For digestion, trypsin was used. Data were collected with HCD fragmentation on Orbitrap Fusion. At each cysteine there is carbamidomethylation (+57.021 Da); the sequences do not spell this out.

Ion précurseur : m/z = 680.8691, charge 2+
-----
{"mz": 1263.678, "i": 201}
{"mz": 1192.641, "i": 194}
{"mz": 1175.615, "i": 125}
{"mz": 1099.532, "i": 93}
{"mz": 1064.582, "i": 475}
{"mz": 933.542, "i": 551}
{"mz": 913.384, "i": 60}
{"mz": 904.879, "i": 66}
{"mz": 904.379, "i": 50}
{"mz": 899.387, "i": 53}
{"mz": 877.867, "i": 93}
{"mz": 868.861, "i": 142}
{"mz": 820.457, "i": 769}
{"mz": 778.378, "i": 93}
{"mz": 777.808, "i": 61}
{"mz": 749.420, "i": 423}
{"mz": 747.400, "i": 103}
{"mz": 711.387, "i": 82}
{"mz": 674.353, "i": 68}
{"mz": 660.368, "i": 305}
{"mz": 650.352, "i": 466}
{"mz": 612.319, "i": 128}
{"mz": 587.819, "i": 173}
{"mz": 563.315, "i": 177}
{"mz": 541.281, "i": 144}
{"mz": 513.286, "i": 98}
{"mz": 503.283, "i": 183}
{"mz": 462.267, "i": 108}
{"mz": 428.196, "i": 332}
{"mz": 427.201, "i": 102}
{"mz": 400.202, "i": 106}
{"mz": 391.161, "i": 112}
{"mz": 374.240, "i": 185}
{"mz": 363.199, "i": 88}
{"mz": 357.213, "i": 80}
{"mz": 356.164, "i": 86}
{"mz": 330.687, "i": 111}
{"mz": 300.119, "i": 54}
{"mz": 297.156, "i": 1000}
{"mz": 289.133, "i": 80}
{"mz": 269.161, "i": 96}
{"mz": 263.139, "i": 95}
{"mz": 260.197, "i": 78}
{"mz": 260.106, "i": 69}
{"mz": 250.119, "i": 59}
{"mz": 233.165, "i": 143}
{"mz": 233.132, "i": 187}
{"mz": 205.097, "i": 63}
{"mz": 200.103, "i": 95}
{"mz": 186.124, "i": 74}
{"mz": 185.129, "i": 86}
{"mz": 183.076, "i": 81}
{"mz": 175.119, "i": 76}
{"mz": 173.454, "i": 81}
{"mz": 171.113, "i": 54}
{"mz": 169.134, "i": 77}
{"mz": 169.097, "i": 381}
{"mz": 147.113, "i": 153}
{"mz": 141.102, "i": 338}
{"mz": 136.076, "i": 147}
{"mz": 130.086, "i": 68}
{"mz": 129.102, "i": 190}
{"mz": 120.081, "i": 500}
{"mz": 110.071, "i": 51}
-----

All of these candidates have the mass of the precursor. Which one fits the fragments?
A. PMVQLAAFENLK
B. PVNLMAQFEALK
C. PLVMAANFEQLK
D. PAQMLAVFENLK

D, sequence PAQMLAVFENLK.

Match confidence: 0.99
Labelled peaks: 120.081 = F immonium | 129.102 = y1-H2O | 130.086 = y1-NH3 | 141.102 = a2 | 147.113 = y1 | 169.097 = b2 | 171.113 = AV internal | 185.129 = LA internal | 200.103 = AQ internal | 260.106 = QM internal | 260.197 = y2 | 269.161 = a3 | 297.156 = b3 | 357.213 = y3-NH3 | 374.240 = y3 | 391.161 = FEN internal | 400.202 = a4 | 428.196 = b4 | 503.283 = y4 | 513.286 = a5 | 541.281 = b5 | 587.819 = y10-H2O 2+ | 612.319 = b6 | 650.352 = y5 | 711.387 = b7 | 749.420 = y6 | 820.457 = y7 | 933.542 = y8 | 1064.582 = y9 | 1175.615 = y10-NH3 | 1192.641 = y10 | 1263.678 = y11